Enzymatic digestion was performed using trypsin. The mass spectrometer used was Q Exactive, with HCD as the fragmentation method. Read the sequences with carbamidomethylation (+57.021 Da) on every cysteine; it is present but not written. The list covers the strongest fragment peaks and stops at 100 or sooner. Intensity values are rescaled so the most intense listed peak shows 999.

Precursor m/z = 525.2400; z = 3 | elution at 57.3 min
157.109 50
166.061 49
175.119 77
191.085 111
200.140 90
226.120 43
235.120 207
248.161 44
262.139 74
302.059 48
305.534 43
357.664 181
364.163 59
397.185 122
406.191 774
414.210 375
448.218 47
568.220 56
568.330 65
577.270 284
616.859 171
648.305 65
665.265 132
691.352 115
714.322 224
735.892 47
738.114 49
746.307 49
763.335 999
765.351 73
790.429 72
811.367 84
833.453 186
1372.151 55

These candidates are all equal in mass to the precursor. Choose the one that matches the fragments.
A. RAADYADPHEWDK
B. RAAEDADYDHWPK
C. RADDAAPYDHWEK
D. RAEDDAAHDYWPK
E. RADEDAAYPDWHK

(A)
How many b and y ions match? 10 for A, 0 for B, 2 for C, 0 for D and 0 for E.

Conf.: near certain
Annotated peaks: 262.139 y2 | 448.218 y3 | 714.322 y5 | 357.664 y5^2+ | 811.367 y6 | 406.191 y6^2+ | 414.210 b4 | 577.270 b5 | 648.305 b6 | 763.335 b7 | 665.265 y11-NH3^2+ | 397.185 b4-NH3 | 746.307 b7-NH3 | 235.120 int PH | 364.163 int PHE